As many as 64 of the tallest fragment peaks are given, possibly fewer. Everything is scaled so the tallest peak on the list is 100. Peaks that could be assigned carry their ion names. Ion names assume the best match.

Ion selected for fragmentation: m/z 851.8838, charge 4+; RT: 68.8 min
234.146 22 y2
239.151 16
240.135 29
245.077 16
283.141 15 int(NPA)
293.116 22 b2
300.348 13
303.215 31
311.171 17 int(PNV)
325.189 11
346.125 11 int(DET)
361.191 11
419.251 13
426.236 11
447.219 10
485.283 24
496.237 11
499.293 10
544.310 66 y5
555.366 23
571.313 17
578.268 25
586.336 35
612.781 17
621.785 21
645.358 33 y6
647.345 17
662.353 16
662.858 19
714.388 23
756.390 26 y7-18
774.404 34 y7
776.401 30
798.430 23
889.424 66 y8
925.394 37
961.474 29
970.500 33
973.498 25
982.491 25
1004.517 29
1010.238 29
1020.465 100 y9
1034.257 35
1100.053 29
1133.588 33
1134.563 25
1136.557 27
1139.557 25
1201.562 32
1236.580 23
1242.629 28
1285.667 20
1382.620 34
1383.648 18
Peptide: YEENPAWPGTSTHNGPNGFSQIMDETPNVSK [0.60]
Neutral mass: 3403.506 Da

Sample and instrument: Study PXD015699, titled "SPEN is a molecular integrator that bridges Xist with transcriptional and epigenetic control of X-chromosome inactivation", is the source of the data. The sample was taken from Mus musculus. Nuclear extracts from 50 million cells, sonication and Benzonase digestion, overnight GFP-trap magnetic agarose immunoprecipitation, five washes. Conditions of this sample: material: nuclear extract; extract: GFP-trap immunoprecipitate. enzyme=trypsin. Instrument used: Q Exactive HF-X. Fragmentation used: HCD.